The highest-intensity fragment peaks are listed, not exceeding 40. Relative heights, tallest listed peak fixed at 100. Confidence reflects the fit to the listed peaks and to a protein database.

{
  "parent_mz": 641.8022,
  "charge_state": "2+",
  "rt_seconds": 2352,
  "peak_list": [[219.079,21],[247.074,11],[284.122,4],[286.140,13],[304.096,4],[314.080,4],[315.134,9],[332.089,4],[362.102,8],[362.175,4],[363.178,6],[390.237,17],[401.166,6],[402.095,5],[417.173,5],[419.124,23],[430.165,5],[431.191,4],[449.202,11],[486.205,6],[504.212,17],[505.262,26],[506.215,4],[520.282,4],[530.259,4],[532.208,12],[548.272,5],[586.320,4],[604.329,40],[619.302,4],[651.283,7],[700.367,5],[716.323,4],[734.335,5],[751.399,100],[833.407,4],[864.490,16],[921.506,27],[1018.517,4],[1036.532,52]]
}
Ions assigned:
ion	m/z
a2+	219.079
b2+	247.074
int DGL	286.140
int MDG	304.096
b3+	362.102
y4+	390.237
b4+	419.124
int FVDS	449.202
a5+	504.212
y5+	505.262
b5+	532.208
y6-H2O+	586.320
y6+	604.329
y7+	751.399
y8+	864.490
y9+	921.506
y10-H2O+	1018.517
y10+	1036.532
Peptide: DMDGLFVDSVGK 99%
Calculated monoisotopic mass: 1281.5911 Da | Bonds covered: 7 of 11 | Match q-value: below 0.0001 | Protein match: Lipopolysaccharide export system ATP-binding protein LptB (CCNA_03714, A0A0H3CCX7) | Protein positions: 7-18 | Order taken from the database: D1-M2, S9-K12

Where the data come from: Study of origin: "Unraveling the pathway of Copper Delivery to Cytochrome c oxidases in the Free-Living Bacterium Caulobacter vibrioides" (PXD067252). This sample is of Caulobacter vibrioides NA1000 origin. Sample details: strain: NA1000; material: whole cells. For digestion, trypsin was used. Which instrument? timsTOF Pro.